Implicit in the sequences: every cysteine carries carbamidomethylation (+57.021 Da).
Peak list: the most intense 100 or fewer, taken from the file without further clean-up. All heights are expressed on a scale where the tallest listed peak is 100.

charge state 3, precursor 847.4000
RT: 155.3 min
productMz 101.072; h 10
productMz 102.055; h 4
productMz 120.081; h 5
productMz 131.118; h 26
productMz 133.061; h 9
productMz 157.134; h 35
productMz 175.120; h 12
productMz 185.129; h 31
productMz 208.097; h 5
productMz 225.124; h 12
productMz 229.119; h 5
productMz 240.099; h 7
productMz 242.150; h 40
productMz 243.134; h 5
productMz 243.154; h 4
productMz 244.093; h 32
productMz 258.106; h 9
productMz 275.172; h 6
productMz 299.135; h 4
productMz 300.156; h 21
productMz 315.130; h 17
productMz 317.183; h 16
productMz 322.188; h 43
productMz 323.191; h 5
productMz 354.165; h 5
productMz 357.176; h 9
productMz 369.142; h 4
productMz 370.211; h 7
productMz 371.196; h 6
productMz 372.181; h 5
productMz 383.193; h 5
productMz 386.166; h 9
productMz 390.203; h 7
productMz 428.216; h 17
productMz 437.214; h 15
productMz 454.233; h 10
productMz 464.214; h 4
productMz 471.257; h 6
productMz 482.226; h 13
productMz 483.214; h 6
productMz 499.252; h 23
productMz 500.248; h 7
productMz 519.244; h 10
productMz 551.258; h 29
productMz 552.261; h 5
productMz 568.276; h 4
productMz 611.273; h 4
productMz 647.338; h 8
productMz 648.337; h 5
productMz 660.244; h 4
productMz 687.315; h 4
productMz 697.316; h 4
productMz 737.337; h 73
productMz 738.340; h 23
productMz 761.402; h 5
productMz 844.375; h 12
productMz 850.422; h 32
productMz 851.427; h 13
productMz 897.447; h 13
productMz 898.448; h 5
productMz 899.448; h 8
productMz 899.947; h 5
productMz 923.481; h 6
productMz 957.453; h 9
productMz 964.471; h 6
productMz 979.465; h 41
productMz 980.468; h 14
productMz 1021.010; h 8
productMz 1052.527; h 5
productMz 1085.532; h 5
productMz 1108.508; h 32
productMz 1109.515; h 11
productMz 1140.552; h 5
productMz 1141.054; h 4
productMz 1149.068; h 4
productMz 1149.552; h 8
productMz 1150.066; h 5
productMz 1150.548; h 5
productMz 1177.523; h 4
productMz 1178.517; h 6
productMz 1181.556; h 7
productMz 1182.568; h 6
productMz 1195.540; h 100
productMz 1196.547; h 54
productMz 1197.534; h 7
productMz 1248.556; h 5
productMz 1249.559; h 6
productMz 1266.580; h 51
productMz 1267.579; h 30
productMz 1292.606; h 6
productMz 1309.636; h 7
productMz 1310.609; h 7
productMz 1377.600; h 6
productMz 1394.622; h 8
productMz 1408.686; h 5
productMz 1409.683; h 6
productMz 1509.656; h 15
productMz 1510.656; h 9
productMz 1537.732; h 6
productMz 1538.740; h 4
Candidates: {"[Carbamyl]-TTSEEKKALDQASEEIWNDFR": 0.99}
Modified residues: carbamylation on the N-terminus; Chemical formula: C108H166N30O41; Share of listed intensity explained: 64%; Order not fixed by the main ion series: T1-L9, D10-Q11
Fragment annotation:
- 101.072: imm. Q
- 102.055: imm. E
- 120.081: imm. F
- 157.134: AL-CO internal
- 175.120: y1
- 185.129: AL internal
- 225.124: EI-H2O internal
- 229.119: LD internal
- 243.134: EI internal
- 244.093: DQ internal
- 300.156: ALD internal
- 315.130: b3-H2O
- 322.188: y2
- 323.191: y2 M+1
- 357.176: LDQ internal
- 428.216: ALDQ internal
- 437.214: y3
- 551.258: y4
- 552.261: y4 M+1
- 737.337: y5
- 738.340: y5 M+1
- 850.422: y6
- 851.427: y6 M+1
- 979.465: y7
- 980.468: y7 M+1
- 1108.508: y8
- 1109.515: y8 M+1
- 1177.523: y9-H2O
- 1178.517: y9-NH3
- 1195.540: y9
- 1196.547: y9 M+1
- 1248.556: y10-H2O
- 1249.559: y10-NH3
- 1266.580: y10
- 1267.579: y10 M+1
- 1377.600: y11-NH3
- 1509.656: y12
- 1510.656: y12 M+1

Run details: organism=Homo sapiens. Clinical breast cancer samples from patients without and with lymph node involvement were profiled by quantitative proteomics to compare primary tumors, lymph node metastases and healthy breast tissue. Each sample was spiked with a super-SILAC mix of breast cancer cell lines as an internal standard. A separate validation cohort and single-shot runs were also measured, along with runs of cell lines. Sample conditions: material: cell line. Protease: trypsin. Fragmentation method: HCD.